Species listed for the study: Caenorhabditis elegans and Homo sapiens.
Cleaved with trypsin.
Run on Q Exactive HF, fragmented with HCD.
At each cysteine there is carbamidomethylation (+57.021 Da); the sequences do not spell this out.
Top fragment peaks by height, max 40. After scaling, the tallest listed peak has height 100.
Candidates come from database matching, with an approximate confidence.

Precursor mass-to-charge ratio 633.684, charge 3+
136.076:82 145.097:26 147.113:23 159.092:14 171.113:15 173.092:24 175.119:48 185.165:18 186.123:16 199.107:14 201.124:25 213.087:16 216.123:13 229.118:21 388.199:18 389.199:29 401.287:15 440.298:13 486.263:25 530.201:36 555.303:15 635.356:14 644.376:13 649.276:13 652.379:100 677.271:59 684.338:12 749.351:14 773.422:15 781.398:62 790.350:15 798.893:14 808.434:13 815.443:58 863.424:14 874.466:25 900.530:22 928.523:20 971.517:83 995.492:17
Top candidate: RLAVPDYLPTEQDILR (0.99)
PTMs: none; Chemical formula: C85H139N23O26; Monoisotopic mass: 1898.0262 Da; Cleavages seen: 9 of 15; Protein: Guanine nucleotide-binding protein subunit alpha (egl-30, G5EGU1); Position in protein: 162-177; Protein's organism: Caenorhabditis elegans; Measured neutral mass: 1898.030 Da; Order not shown by the fragments: R1-V4, P5-D6, Q12-D13
Explained peaks: 136.08: imm(Y) | 171.11: int AV | 175.12: y1 | 199.11: int PT | 201.12: int DI-28 | 213.09: int PD | 229.12: int DI | 401.29: y3 | 440.30: b4 | 486.26: y8^2+ | 555.30: b10-17^2+ | 635.36: b6-17 | 644.38: y5 | 652.38: b6 | 773.42: y6 | 815.44: b7 | 874.47: y7 | 900.53: a8 | 928.52: b8 | 971.52: y8